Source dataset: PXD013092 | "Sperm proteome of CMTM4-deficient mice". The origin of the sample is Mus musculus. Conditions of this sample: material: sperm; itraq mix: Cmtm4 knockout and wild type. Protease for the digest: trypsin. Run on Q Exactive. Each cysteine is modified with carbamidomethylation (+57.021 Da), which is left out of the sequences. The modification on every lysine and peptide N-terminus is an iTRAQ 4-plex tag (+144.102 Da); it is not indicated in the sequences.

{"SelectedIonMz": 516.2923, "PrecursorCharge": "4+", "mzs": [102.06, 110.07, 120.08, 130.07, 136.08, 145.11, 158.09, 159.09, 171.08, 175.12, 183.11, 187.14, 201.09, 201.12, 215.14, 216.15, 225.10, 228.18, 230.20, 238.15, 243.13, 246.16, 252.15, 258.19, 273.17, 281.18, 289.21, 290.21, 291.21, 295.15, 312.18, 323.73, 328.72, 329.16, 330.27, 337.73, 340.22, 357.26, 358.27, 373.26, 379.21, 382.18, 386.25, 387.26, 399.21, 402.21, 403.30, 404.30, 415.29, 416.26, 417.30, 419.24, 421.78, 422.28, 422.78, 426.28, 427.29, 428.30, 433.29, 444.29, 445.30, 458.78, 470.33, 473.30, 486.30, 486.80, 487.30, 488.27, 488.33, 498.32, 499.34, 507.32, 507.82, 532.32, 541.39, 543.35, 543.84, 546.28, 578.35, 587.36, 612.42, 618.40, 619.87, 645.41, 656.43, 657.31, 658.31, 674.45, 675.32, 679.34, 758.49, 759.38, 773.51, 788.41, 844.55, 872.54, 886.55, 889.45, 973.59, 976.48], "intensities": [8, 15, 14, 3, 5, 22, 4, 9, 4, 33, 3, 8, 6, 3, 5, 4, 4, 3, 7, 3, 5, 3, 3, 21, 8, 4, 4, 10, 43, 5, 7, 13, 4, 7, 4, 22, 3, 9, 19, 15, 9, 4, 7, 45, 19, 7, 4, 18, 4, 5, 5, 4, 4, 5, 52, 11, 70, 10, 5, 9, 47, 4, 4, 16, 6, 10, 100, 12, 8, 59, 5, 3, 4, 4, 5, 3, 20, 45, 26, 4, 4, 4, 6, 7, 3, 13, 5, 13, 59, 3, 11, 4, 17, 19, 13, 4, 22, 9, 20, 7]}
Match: KGSLVAELSTIEFSHR, 0.99
Precursor error: -3.0 ppm
Share of listed intensity explained: 52%
Cleavages seen: 14 of 15
From protein: Dynein axonemal intermediate chain 2 (Dnai2, A2AC93)
Residues: 248-263
Protein's organism: Mus musculus
Order not shown by the fragments: G2-S3
Labelled peaks: 102.06 = E immonium, 110.07 = H immonium, 120.08 = F immonium, 145.11 = whole tag, 158.09 = y(1)-NH3, 175.12 = y(1), 183.11 = int SL-H2O, 187.14 = int TI-CO, 201.09 = int AE, 201.12 = int SL, 215.14 = int TI, 225.10 = int SH, 243.13 = int EL, 281.18 = b(3)^2, 295.15 = y(2)-NH3, 312.18 = y(2), 328.72 = b(4)-H2O^2, 329.16 = y(5)-H2O^2, 337.73 = b(4)^2, 382.18 = y(3)-NH3, 387.26 = b(5)^2, 399.21 = y(3), 417.30 = b(1), 422.78 = b(6)^2, 487.30 = b(7)^2, 543.35 = b(3)-H2O, 543.84 = b(8)^2, 546.28 = y(4), 578.35 = b(9)-H2O^2, 587.36 = b(9)^2, 656.43 = b(4)-H2O, 657.31 = y(5)-H2O, 674.45 = b(4), 675.32 = y(5), 773.51 = b(5), 788.41 = y(6), 844.55 = b(6), 889.45 = y(7), 973.59 = b(7), 976.48 = y(8)